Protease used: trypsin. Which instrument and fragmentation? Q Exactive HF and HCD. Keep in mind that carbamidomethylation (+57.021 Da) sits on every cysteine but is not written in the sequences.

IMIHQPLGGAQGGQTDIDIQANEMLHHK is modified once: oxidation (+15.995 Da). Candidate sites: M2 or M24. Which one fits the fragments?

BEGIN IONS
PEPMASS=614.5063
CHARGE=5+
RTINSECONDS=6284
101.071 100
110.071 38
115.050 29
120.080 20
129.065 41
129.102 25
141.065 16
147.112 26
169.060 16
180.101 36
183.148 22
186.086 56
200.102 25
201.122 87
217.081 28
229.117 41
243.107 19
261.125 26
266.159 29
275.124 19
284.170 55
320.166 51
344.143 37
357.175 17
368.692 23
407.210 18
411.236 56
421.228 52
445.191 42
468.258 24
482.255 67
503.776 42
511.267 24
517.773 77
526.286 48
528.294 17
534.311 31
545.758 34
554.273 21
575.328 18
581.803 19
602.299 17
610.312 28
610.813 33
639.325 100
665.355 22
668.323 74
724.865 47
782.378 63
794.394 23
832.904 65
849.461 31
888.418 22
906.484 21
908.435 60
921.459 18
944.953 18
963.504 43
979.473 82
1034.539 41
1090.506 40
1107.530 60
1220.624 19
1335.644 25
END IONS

The evidence from b10 2+ at 517.773, b5 at 639.325 and y8 at 979.473 fits M2 and not M24. The residue carrying it is M2: IM[Oxidation]IHQPLGGAQGGQTDIDIQANEMLHHK.

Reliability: 99%
Interpreted peaks: y1 = 147.112 | y2 = 284.170 | y3 = 421.228 | y4 = 534.311 | y5 = 665.355 | y6 = 794.394 | y7 = 908.435 | y8 = 979.473 | y9 = 1107.530 | y9 2+ = 554.273 | y10 = 1220.624 | y10 2+ = 610.813 | y11 = 1335.644 | y11 2+ = 668.323 | y12 2+ = 724.865 | y13 2+ = 782.378 | y14 2+ = 832.904 | b2 = 261.125 | b4 = 511.267 | b5 = 639.325 | b5 2+ = 320.166 | b6 2+ = 368.692 | b7 = 849.461 | b8 = 906.484 | b9 = 963.504 | b9 2+ = 482.255 | b10 = 1034.539 | b10 2+ = 517.773 | b11 2+ = 581.803 | b12 2+ = 610.312 | y1-H2O = 129.102 | y2-H2O = 266.159 | y9-NH3 = 1090.506 | y9-NH3 2+ = 545.758 | y10-NH3 2+ = 602.299 | y15-NH3 2+ = 888.418 | y17-H2O 2+ = 944.953 | b5-CH4SO = 575.328 | int. GG = 115.050 | int. GA = 129.065 | int. QG = 186.086 | int. AQ = 200.102 | int. DI-CO = 201.122 | int. TD = 217.081 | int. DI = 229.117 | int. QGG = 243.107 | int. HH = 275.124 | int. DID = 344.143 | int. DIQ = 357.175 | int. TDID = 445.191 | imm Q = 101.071 | imm H = 110.071